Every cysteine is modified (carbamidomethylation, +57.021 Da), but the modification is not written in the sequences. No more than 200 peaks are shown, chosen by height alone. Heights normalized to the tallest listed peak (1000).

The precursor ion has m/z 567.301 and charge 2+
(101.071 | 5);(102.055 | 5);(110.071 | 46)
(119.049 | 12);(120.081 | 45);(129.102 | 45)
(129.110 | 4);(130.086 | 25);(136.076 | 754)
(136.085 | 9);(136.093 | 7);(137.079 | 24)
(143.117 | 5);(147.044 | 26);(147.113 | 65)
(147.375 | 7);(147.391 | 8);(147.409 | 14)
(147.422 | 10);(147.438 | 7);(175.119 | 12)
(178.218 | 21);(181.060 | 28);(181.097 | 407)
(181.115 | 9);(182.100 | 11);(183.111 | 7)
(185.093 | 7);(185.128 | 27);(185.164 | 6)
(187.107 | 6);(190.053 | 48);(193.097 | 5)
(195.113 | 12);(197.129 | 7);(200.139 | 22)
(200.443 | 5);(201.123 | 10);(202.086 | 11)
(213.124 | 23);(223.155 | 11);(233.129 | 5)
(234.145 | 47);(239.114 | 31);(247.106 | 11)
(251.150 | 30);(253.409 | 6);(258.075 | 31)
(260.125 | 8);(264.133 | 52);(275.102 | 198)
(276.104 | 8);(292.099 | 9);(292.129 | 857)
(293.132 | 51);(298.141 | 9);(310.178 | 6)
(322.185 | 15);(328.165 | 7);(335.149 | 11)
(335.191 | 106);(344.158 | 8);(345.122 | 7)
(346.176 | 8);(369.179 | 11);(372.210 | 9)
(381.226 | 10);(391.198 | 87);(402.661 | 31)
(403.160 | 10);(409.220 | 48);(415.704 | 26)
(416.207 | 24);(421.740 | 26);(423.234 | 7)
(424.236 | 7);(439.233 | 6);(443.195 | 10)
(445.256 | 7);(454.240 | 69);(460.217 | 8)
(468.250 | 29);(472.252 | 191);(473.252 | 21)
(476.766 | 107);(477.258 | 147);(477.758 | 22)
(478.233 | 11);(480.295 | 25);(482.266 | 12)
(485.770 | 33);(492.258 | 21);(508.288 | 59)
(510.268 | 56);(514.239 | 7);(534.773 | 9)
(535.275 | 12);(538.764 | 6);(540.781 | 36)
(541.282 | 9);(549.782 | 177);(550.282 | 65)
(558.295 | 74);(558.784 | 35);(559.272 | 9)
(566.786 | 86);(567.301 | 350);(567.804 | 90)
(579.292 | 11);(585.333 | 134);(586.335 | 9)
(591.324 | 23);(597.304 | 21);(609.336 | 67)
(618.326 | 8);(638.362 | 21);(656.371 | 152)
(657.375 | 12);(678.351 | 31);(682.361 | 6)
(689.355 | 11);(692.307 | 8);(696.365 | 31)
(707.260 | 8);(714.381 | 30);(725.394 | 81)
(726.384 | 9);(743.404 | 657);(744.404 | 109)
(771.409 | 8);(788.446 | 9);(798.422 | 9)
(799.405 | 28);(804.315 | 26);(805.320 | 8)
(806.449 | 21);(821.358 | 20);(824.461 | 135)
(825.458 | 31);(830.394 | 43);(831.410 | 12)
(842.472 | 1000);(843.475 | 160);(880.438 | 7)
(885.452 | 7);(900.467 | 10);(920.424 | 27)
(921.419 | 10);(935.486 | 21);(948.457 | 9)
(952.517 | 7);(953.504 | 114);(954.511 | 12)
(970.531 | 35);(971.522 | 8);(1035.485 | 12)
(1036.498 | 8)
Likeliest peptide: YQVSALHTSK
Match probability: 99%
PTMs: none
Molecular formula: C50H80N14O16
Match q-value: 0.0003
Measured neutral mass: 1132.587 Da
Residues whose order the peaks leave open: none
Fragment assignments: {"842.472": "y8", "292.129": "b2", "136.076": "immonium Y", "743.404": "y7", "567.301": "parent^2", "275.102": "b2-NH3", "472.252": "y4", "843.475": "y8 isotope", "656.371": "y6", "477.258": "y9-NH3^2", "824.461": "y8-H2O", "585.333": "y5", "953.504": "y9-NH3", "744.404": "y7 isotope", "476.766": "y9-H2O^2", "335.191": "y3", "567.804": "parent^2 isotope", "391.198": "b3", "725.394": "y7-H2O", "558.295": "parent-H2O^2", "454.240": "y4-H2O", "147.113": "y1", "264.133": "a2", "293.132": "b2 isotope", "409.220": "internal SALH", "234.145": "y2", "110.071": "immonium H", "129.102": "y1-H2O", "558.784": "parent-NH3^2", "970.531": "y9", "485.770": "y9^2", "239.114": "internal HT", "825.458": "y8-H2O isotope", "251.150": "internal LH", "799.405": "b7", "185.128": "internal AL", "421.740": "y8^2", "130.086": "y1-NH3", "137.079": "immonium Y isotope", "477.758": "y9-NH3^2 isotope", "638.362": "y6-H2O", "473.252": "y4 isotope", "322.185": "internal ALH", "954.511": "y9-NH3 isotope", "657.375": "y6 isotope", "478.233": "b4", "223.155": "internal LH-CO", "900.467": "b8", "372.210": "y7^2", "726.384": "y7-NH3", "586.335": "y5 isotope", "771.409": "a7", "460.217": "b4-H2O", "971.522": "y9 isotope", "276.104": "b2-NH3 isotope", "423.234": "internal ALHT", "952.517": "y9-H2O", "187.107": "internal VS", "439.233": "internal LHTS", "101.071": "immonium Q"}

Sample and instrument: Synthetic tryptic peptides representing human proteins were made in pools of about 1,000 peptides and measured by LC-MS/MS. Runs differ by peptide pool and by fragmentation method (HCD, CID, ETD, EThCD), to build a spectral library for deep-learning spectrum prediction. Conditions of this sample: run type: standard; material: synthetic tryptic peptide pool. The mass spectrometer used was Orbitrap Fusion ETD, with HCD as the fragmentation method. The sample consists of synthetic peptides.